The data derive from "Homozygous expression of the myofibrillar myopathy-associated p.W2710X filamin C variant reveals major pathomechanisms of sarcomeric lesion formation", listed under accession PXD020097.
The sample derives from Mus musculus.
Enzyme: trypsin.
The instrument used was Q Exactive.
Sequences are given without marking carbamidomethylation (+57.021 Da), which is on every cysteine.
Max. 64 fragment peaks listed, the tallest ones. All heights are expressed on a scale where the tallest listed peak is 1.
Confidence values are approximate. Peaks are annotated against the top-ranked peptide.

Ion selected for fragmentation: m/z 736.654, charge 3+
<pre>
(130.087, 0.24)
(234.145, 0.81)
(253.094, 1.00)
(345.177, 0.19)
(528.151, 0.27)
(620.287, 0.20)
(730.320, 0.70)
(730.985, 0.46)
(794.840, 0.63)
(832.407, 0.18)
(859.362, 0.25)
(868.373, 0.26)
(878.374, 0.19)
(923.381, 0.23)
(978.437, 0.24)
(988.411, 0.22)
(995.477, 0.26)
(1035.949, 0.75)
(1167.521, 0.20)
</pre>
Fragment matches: 234.145 y2 +SK | 620.287 y5 +EQE | 878.374 y7 +EE | 978.437 y15 2+ | 1035.949 y16 2+ +D | 253.094 b2 +HD | 528.151 b4 +CD | 1167.521 b9 | 730.320 b11 2+ +YE | 794.840 b12 2+ +E | 859.362 b13 2+ +E | 923.381 b14 2+ +Q | 130.087 y1-NH3 | 345.177 y3-H2O | 730.985 prec-NH3 3+
Match: HDCDLLREQYEEEQESK (prob. 0.99)
Chemical formula: C90H138N26O37S; Explained intensity: 87%; Bond coverage: 10 of 16; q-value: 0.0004; Source protein: Myosin-2 (Myh2, G3UW82); Position in protein: 1345-1361; Precursor neutral mass: 2206.940 Da